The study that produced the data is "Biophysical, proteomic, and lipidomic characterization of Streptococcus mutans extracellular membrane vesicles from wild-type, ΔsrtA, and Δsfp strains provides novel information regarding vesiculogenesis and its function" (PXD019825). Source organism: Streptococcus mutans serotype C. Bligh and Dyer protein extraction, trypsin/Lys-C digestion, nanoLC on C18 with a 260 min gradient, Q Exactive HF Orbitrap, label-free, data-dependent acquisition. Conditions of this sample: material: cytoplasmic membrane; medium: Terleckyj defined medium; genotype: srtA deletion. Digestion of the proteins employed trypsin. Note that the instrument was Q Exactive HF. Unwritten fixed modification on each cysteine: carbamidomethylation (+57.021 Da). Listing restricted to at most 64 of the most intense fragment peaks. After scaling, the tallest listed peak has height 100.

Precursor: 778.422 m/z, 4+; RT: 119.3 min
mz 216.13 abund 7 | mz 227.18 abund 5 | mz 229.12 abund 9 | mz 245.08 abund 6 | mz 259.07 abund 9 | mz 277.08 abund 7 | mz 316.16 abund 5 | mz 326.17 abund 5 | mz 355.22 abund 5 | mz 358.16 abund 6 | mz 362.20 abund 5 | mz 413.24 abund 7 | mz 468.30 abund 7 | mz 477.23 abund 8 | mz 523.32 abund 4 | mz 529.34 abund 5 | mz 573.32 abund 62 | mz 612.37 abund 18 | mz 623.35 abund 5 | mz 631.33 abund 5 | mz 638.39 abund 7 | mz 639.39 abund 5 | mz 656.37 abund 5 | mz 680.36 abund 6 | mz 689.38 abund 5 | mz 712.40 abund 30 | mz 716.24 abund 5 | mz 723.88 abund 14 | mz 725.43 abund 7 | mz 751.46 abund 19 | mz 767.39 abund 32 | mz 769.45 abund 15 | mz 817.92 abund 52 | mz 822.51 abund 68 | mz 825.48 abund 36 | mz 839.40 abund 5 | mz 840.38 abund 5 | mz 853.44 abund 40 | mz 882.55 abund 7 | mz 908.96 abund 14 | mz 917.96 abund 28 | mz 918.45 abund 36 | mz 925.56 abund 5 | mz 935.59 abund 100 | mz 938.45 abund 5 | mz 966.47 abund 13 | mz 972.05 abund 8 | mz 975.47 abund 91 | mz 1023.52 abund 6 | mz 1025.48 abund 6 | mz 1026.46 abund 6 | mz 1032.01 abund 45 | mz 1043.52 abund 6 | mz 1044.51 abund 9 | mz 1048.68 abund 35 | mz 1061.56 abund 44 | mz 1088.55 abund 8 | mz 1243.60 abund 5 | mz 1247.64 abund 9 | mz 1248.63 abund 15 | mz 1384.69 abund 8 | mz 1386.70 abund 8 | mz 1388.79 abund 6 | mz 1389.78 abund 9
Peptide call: ALLKDAPLLILDEATSSVDTRTEELIQR
Probability correct: 0.90
Modified residues: none
Molecular formula: C135H232N36O47
Monoisotopic mass: 3109.6871 Da
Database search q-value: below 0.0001
Protein match: ABC transporter ATP-binding protein (IGS65_003580, A0AAX1K4F0)
Location: 493-520
Neutral mass: 3109.659 Da
Assigned peaks: [(529.34, "y4"), (573.32, "y9^2"), (680.36, "y11^2"), (723.88, "y12^2"), (767.39, "y13^2"), (817.92, "y14^2"), (853.44, "y15^2"), (917.96, "y16^2"), (975.47, "y17^2"), (1032.01, "y18^2"), (1088.55, "y19^2"), (612.37, "b6"), (355.22, "b7^2"), (822.51, "b8"), (935.59, "b9"), (468.30, "b9^2"), (1048.68, "b10"), (908.96, "y16-H2O^2"), (966.47, "y17-H2O^2"), (523.32, "b5-H2O"), (227.18, "int LL"), (229.12, "int LD"), (245.08, "int DE"), (358.16, "int LDE"), (918.45, "y16^2 13C")]
Apparently also in the isolation window: SVSKPVNLVVSSADEIVHWPFQVIDNTK, charge 4, m/z 777.91; its peaks: y3 362.20, y4 477.23, y6 689.38, b8 825.48, y9 1061.56, y10 1247.64, y11 1384.69